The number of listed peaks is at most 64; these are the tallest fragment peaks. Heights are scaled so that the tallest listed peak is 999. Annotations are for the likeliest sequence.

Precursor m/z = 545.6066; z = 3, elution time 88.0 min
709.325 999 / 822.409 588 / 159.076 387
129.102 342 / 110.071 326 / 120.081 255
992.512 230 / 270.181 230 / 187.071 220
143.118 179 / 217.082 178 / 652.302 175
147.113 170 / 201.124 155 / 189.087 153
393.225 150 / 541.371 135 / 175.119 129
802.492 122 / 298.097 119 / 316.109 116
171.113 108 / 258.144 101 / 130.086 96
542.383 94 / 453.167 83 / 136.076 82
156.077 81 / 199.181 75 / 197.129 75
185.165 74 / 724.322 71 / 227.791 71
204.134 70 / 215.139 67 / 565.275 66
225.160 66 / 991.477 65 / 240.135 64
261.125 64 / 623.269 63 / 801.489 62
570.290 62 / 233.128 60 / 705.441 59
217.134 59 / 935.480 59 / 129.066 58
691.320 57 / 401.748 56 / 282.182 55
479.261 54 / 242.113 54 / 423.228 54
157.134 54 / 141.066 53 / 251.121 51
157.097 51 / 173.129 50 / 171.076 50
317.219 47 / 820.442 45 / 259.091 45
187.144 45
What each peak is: y1 +K (147.113); y3 +FE (423.228); y4 +F (570.290); y6 +HL (820.442); b2 +DA (187.071); b3 +E (316.109); y1-H2O (129.102); y1-NH3 (130.086); y2-H2O (258.144); a2 (159.076); H immonium (110.071); F immonium (120.081)
Candidate: DAEEIKEHLFFEK
Posterior probability: 99%
Alternative assignments: -
Modifications: none
Elemental formula: C75H111N17O24
Mass error: -0.5 ppm
Organism: Mus musculus
Measured neutral mass: 1633.798 Da
Looks chimeric with: VGILGSGDFAR (2+), giving b2 (157.097); y1 (175.119); b3 (270.181); y3 (393.225); y5 (565.275); y6 (652.302); y7 (709.325); y8 (822.409); y10 (992.512)

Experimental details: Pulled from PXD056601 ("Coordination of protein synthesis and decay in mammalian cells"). Organism of origin: Mus musculus. The peptides result from digestion with trypsin. Instrument used: Orbitrap Exploris 480. Fragmentation used: HCD.